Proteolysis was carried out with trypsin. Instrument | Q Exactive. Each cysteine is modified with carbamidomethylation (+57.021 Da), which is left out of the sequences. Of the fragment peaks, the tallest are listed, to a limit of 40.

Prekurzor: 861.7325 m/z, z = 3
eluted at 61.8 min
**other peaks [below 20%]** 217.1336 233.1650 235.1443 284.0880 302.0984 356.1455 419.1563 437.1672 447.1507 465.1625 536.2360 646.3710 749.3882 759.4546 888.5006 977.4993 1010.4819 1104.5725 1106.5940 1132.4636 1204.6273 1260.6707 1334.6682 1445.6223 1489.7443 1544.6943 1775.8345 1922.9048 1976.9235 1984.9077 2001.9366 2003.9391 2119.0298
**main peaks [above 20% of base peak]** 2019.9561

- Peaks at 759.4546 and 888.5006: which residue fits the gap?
  The two peaks differ by 129.0460; this matches glutamate (E), residue mass 129.0426.

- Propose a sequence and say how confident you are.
  EGDYVPFGNDNDRTDELAVMVAR (confident)

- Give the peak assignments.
  2019.9561 y18
2001.9366 y18-H2O
1775.8345 y16
1922.9048 y17
1489.7443 y13
1010.4819 y18++
2119.0298 y19
1260.6707 y11
302.0984 b3
437.1672 a4
284.0880 b3-H2O
888.5006 y8
1104.5725 y10
465.1625 b4
759.4546 y7
447.1507 b4-H2O
646.3710 y6

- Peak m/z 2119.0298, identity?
  At m/z 2119.0298: y19, corresponding to the last 19 residues (VPFGNDNDRTDELAVMVAR), charge 1+.

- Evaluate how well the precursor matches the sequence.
  Referenced to the computed m/z of 861.7309, the error is +1.9 ppm.

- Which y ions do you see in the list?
  y6, y7, y8, y10, y11, y13, y16, y17, y18 and y19.